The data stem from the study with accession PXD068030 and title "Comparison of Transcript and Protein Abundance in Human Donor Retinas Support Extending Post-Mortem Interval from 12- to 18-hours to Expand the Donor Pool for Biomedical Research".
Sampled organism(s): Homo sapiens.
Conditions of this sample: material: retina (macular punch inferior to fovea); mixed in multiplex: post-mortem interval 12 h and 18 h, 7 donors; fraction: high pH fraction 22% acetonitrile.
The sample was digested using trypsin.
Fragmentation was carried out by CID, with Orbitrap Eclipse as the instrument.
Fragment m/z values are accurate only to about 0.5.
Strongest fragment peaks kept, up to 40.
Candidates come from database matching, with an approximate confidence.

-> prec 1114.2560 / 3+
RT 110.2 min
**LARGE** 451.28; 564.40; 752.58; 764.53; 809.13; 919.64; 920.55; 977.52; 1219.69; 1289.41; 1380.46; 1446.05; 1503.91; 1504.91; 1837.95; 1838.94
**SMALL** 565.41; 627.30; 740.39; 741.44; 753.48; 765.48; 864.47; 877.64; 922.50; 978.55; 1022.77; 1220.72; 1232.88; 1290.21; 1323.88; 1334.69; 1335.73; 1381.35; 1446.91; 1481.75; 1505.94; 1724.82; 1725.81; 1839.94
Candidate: [+304.2071]-DTDEVIELDFDQLPEGDEVISILK[+304.2071]
Est. probability: 99%
Mods: a TMTpro tag on the N-terminus and a TMTpro tag on K24
Mass error: -0.3 ppm
Matched intensity: 79%
Cleavages seen: 11 of 23
From protein: RNA polymerase-associated protein CTR9 homolog (CTR9, Q6PD62)
Residues: 12-35
Neutral mass: 3339.746 Da
Assignments: b13 2+ 919.64, y11 1503.91, y11 2+ 752.58, b13 1837.95, y2 564.40, y11 isotope 1504.91, b13 isotope 1838.94, y4 764.53, b22-H2O 2+ 1380.46, b6 977.52, b8 1219.69, b23 2+ 1446.05, y1 451.28, y12 2+ 809.13, b19 2+ 1232.88, y5 877.64, b5 864.47, b9 1334.69, b12 1724.82, y2 isotope 565.41, b6 isotope 978.55, b10 1481.75, b9 isotope 1335.73, b12 isotope 1725.81, b21-H2O 2+ 1323.88